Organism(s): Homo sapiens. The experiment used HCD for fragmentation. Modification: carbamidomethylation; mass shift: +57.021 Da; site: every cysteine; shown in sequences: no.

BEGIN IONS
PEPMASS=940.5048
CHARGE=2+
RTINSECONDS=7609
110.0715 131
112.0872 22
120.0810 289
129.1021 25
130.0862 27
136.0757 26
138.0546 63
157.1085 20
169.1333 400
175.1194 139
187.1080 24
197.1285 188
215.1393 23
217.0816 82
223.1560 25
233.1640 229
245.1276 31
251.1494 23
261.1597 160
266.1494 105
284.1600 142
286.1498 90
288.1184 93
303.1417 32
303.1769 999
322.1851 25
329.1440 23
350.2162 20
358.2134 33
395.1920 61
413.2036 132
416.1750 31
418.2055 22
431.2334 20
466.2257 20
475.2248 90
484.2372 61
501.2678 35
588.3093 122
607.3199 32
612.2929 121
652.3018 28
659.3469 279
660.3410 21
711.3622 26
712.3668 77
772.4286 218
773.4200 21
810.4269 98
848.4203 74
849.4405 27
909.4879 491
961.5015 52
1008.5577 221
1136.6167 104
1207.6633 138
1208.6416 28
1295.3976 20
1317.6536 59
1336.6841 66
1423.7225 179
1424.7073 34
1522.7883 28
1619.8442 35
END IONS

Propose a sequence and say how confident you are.
  LFPVSEAQVHLALGDQR (prob. 0.99)

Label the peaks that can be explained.
immonium H 110.0715; immonium R-NH3 112.0872; immonium F 120.0810; y1-H2O 157.1085; int PV-CO 169.1333; y1 175.1194; int VS 187.1080; int PV 197.1285; int SE 217.0816; int HL-CO 223.1560; a2 233.1640; int FP 245.1276; int HL 251.1494; b2 261.1597; int PVS-H2O 266.1494; int PVS 284.1600; y2-NH3 286.1498; int SEA 288.1184; y2 303.1769; int HLA 322.1851; int EAQ 329.1440; int VHL 350.2162; b3 358.2134; int PVSE 413.2036; int SEAQ 416.1750; y3 418.2055; y4 475.2248; int PVSEA 484.2372; y5 588.3093; y6 659.3469; y12-NH3 2+ 660.3410; y13 2+ 712.3668; y7 772.4286; y15 2+ 810.4269; y8 909.4879; y9 1008.5577; y10 1136.6167; y11 1207.6633; y12 1336.6841; y13 1423.7225; y14 1522.7883; y15 1619.8442

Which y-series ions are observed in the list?
y1, y2, y3, y4, y5, y6, y7, y8, y9, y10, y11, y12, y13, y14 and y15.